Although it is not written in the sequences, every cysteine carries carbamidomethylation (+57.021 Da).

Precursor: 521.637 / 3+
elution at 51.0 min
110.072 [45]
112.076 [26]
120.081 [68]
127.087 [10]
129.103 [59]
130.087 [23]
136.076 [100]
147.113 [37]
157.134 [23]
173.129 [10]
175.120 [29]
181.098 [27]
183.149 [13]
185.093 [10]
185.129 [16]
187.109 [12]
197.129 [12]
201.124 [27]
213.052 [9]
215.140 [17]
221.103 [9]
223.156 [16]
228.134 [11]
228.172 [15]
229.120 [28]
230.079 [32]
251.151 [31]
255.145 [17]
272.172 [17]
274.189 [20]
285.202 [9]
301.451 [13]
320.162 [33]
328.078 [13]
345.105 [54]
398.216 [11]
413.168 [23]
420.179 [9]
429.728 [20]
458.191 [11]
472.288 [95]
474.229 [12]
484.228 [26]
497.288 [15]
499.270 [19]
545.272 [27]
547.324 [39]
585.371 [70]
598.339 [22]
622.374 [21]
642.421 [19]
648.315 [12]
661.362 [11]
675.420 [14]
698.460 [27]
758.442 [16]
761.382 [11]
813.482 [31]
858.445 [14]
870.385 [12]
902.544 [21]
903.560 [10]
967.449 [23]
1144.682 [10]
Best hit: [Formyl]-YKVEIVQKPFGVK (confidence 55%); YK[Formyl]VEIVQKPFGVK (confidence 30%)
The peaks do not settle the modification site.
Protein match: Sucrase-isomaltase, intestinal (si, A0AC58HWA7) | Protein positions: 178-190
Identified fragments for the leading candidate: [(136.076, "immonium Y"), (120.081, "immonium F"), (129.103, "y1-H2O"), (547.324, "y5"), (147.113, "y1"), (320.162, "b2"), (130.087, "y1-NH3"), (622.374, "y11++"), (902.544, "y8"), (228.172, "y2-H2O"), (675.420, "y6"), (661.362, "b5"), (1144.682, "y10")]

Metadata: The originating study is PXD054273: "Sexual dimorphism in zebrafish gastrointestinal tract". This sample is of Danio rerio origin. The digest was prepared with trypsin. The fragmentation method was HCD, and the measurements were made on Q Exactive HF.